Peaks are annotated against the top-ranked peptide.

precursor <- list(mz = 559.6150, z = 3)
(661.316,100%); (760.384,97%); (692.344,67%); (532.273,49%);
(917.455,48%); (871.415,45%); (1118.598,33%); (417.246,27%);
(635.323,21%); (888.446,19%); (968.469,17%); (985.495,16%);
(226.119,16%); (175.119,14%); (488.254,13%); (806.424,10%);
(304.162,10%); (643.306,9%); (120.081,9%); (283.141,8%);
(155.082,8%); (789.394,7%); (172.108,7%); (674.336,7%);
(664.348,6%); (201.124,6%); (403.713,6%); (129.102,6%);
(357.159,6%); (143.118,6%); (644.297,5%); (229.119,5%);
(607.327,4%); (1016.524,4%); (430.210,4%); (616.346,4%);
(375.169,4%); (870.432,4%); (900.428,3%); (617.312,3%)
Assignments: 175.119 y1+ +R, 304.162 y2+ +E, 417.246 y3+ +I, 532.273 y4+ +D, 661.316 y5+ +E, 760.384 y6+ +V, 888.446 y7+ +Q, 985.495 y8+ +P, 375.169 b3+ +KMD, 488.254 b4+ +L, 635.323 b5+ +F, 692.344 b6+ +G, 789.394 b7+ +P, 917.455 b8+ +Q, 1016.524 b9+ +V, 643.306 y5-H2O+, 870.432 y7-H2O+, 871.415 y7-NH3+, 968.469 y8-NH3+, 357.159 b3-H2O+, 617.312 b5-H2O+, 674.336 b6-H2O+, 900.428 b8-NH3+, 607.327 a5+, 664.348 a6+, 155.082 internal GP, 201.124 internal DL-CO, 226.119 internal PQ, 229.119 internal DL, 283.141 internal GPQ, 430.210 internal FGPQ, 120.081 F immonium
Candidate: KMDLFGPQVEDIER, very high
Modifications: none
Calculated monoisotopic mass: 1675.8240 Da
Matched intensity: 90%
Backbone bonds with an ion: 11 of 13
Protein match: Structural maintenance of chromosomes protein (LOC113502179, A0A7E5WFC3)
Protein positions: 757-770
Residues the ladder does not order: K1-D3

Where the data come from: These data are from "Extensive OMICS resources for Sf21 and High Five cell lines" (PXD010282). The study covers Spodoptera frugiperda and Trichoplusia ni. The sample: strain: High Five; material: cells; extract: tryptic peptides, high pH reversed-phase prefractionated; method: MaxQuant Andromeda peak list, HCD FTMS. Proteins were cut into peptides with trypsin. Note that fragments of known charge are reported as if singly charged.